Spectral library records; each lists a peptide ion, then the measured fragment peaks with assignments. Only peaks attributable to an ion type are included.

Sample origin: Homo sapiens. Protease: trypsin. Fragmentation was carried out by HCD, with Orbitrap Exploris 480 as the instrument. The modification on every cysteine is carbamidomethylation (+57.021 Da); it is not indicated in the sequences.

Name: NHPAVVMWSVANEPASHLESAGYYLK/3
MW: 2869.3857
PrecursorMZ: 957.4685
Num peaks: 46
110.071 7 Imm-H
130.086 4 y1-NH3
136.076 9 Imm-Y
147.112 7 y1
159.092 4 Imm-W
169.097 5 PA internal
224.114 11 a2
235.082 37 b2-NH3
252.109 100 b2
260.196 6 y2
268.165 8 PAV internal
367.234 9 PAVV internal
420.198 6 b4
423.260 7 y3
498.274 7 PAVVM internal
519.264 10 b5
552.275 5 b10-H2O²⁺
618.332 9 b6
643.341 4 y5
684.349 6 PAVVMW internal
718.360 22 y13²⁺
749.370 10 b7
801.410 7 y7
875.425 8 y16²⁺
930.457 9 y8
935.444 6 b8
951.801 10 prec-NH3³⁺
968.470 6 y18²⁺
1004.475 4 b9-H2O
1022.483 5 b9
1043.541 9 y9
1061.521 8 y19²⁺
1127.038 7 y20²⁺
1127.532 11 y20²⁺ isotope
1176.563 8 y21²⁺
1180.607 6 y10
1192.594 4 b11
1226.097 6 y22²⁺
1267.631 5 y11
1301.646 6 y24-NH3²⁺
1306.614 7 b12
1310.150 38 y24²⁺
1435.716 36 y13
1678.795 8 y15
1749.833 7 y16
1750.835 9 y16 isotope
Estimated confidence: 99%

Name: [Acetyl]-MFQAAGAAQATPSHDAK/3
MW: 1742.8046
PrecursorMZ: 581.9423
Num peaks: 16
120.081 100 Imm-F
129.102 30 y1-H2O
147.113 16 y1
200.103 24 AAG internal
218.150 12 y2
271.140 14 QAA internal
293.133 35 a2
612.804 16 y13²⁺
648.323 20 y14²⁺
654.319 60 y6
703.840 11 y15-NH3²⁺
755.366 26 y7
826.397 37 y8
937.443 11 y9-NH3
954.461 16 y9
1025.499 12 y10
Estimated confidence: 99%

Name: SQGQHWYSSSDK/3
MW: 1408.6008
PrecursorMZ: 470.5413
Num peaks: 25
110.071 74 Imm-H
129.102 56 y1-H2O
130.087 25 y1-NH3
136.076 21 Imm-Y
147.113 38 y1
159.092 24 Imm-W
186.088 14 QG internal
199.072 17 b2-NH3
216.097 47 b2
262.141 15 y2
323.146 26 GQH internal
349.173 18 y3
428.182 9 y7-NH3²⁺
436.204 30 y4
464.865 12 prec-NH3³⁺
505.223 76 y8²⁺
523.235 59 y5
560.246 16 y9-H2O²⁺
588.758 13 y10-H2O²⁺
589.256 15 y10-NH3²⁺
597.764 100 y10²⁺
653.279 75 y11-NH3²⁺
686.301 81 y6
872.375 76 y7
1009.443 25 y8
Estimated confidence: 99%

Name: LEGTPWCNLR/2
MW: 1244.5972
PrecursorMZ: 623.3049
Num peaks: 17
159.076 7 GT internal
175.118 7 y1
215.138 31 a2
243.132 29 b2
288.119 3 EGT internal
300.154 12 b3
373.204 4 a4
383.192 6 b4-H2O
401.203 5 b4
423.206 33 y6²⁺
464.729 3 y7-H2O²⁺
493.234 7 y8-H2O²⁺
562.275 9 y4
748.353 12 y5
845.405 100 y6
946.448 5 y7
1132.514 9 y9
Estimated confidence: 99%

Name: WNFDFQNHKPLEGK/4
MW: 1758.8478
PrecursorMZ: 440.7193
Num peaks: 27
110.071 12 Imm-H
120.081 100 Imm-F
129.102 22 y1-H2O
147.113 7 y1
159.092 62 Imm-W
204.134 27 y2
235.105 7 FD-CO internal
252.110 7 NH internal
263.103 7 FD internal
272.163 7 y5²⁺
284.103 11 b2-NH3
315.166 9 y3-H2O
333.176 7 y3
436.466 7 prec-NH3⁴⁺
436.714 7 prec-NH3⁴⁺ isotope
461.758 9 y8²⁺
517.276 13 y9-NH3²⁺
525.788 7 y9²⁺
543.313 35 y5
546.198 18 b4-NH3
590.806 7 y10-NH3²⁺
599.322 26 y10²⁺
647.830 7 y11-H2O²⁺
648.325 11 y11-NH3²⁺
656.832 26 y11²⁺
671.410 9 y6
730.376 6 y12²⁺
Estimated confidence: 99%